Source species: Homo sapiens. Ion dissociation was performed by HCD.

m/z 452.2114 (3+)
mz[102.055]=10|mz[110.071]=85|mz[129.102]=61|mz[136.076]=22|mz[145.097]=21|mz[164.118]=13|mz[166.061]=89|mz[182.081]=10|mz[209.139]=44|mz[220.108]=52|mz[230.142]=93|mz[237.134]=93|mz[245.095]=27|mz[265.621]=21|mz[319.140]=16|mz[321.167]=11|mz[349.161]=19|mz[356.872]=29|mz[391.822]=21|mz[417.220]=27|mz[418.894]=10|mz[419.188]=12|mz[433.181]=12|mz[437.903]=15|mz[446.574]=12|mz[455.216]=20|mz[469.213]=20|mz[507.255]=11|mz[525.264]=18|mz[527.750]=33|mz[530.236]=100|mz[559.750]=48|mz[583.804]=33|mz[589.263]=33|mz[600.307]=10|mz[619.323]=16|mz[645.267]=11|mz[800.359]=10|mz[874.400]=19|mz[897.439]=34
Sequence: VHPM[+15.9949]TKDPGGHY [0.99]
Molecular formula: C59H87N17O18S | Precursor mass error: -0.9 ppm | Intensity explained: 46% | Bond coverage: 8 of 11 | Protein: Alanine--glyoxylate aminotransferase (AGXT, P21549) | Location: 123-134 | Species: Homo sapiens | Neutral mass: 1353.612 Da | Order taken from the database: P3-M4, T5-K6
Peak identities: 182.081 -> y1 +Y; 319.140 -> y2 +H; 433.181 -> y4 +GG; 530.236 -> y5 +P; 265.621 -> y5++; 645.267 -> y6 +D; 874.400 -> y8 +TK; 559.750 -> y10++ +PM[+15.9949]; 419.188 -> y11+++ +H; 237.134 -> b2 +VH; 527.750 -> y10-CH4SO++; 209.139 -> a2; 349.161 -> internal-PGGH; 589.263 -> internal-PM[+15.9949]TKD; 110.071 -> imm H; 136.076 -> imm Y